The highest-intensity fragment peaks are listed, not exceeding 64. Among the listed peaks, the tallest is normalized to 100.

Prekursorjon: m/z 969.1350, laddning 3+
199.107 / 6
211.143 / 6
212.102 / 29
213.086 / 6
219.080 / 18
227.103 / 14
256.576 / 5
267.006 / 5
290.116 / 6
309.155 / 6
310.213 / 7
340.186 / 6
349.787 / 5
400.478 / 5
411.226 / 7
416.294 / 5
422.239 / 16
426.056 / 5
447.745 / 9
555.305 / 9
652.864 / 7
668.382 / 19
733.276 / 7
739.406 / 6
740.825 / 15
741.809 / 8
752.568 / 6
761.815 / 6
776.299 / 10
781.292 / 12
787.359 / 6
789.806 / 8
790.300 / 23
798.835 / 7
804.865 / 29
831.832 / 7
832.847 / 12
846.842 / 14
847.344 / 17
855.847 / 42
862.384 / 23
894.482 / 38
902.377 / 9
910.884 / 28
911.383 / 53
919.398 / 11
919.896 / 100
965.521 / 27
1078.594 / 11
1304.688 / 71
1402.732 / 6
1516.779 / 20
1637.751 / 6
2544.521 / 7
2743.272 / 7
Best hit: SMAPNPIVFAC(+57.02)SNPDPEIAPELAHATR (confidence 90%)
Mass error: -2.3 ppm | Share of listed intensity explained: 32% | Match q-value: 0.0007 | Residues whose order the peaks leave open: S1-M2, P4-N13, P14-D15, P16-E17, P20-E21, A23-R27
Matched peaks: b2 (219.080), b3 (290.116), int PNP (309.155), int PIV (310.213), int PEI (340.186), int PEIA (411.226), int PNPI (422.239), y8++ (447.745), y5 (555.305), y12++ (652.864), y6 (668.382), y8 (894.482), y9 (965.521), y10 (1078.594), y12 (1304.688), y14 (1516.779)

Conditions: Proteins were proteolysed with trypsin. Tandem mass spectra were obtained on Q Exactive by means of HCD fragmentation.